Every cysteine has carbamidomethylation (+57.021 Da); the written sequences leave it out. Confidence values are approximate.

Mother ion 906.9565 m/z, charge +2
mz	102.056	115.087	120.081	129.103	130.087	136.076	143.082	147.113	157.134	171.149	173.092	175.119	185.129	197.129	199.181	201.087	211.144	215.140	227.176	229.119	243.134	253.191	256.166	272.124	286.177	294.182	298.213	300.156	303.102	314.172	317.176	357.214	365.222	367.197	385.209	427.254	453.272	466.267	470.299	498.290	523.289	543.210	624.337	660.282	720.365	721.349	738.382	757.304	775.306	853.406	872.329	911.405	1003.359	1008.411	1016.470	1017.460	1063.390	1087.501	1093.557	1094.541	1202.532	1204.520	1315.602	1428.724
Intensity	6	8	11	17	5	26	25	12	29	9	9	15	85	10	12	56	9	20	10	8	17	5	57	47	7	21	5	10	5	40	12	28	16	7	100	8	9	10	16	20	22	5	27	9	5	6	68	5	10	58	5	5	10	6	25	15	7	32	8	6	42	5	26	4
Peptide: LAAEIIDAYN[Deamidated]NTGTAFK
Probability: 50%
Close rivals: LAAELIDAYN[Deamidated]NTGTAFK (50%)
Mass alone cannot separate the I and L versions.
Matched peaks under the best match:
m/z 102.056: imm. E
m/z 115.087: internal AA-CO
m/z 120.081: imm. F
m/z 129.103: y1-H2O
m/z 130.087: y1-NH3
m/z 136.076: imm. Y
m/z 143.082: internal AA
m/z 147.113: y1
m/z 157.134: a2
m/z 173.092: internal TA
m/z 185.129: b2
m/z 199.181: internal II-CO
m/z 201.087: internal AE
m/z 215.140: internal EI-CO
m/z 227.176: internal II
m/z 229.119: internal ID
m/z 243.134: internal EI
m/z 256.166: b3
m/z 272.124: internal AAE
m/z 294.182: y2
m/z 300.156: internal IDA
m/z 314.172: internal AEI
m/z 357.214: a4
m/z 365.222: y3
m/z 367.197: b4-H2O
m/z 385.209: b4
m/z 427.254: internal AEII
m/z 466.267: y4
m/z 470.299: a5
m/z 498.290: b5
m/z 523.289: y5
m/z 624.337: y6
m/z 720.365: y7-H2O
m/z 721.349: y7-NH3
m/z 738.382: y7
m/z 853.406: y8
m/z 1016.470: y9
m/z 1087.501: y10
m/z 1202.532: y11

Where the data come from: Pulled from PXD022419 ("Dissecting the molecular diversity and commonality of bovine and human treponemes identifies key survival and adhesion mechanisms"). Sample conditions: material: cell pellet. Enzyme used for proteolysis: trypsin. These spectra were measured on Q Exactive.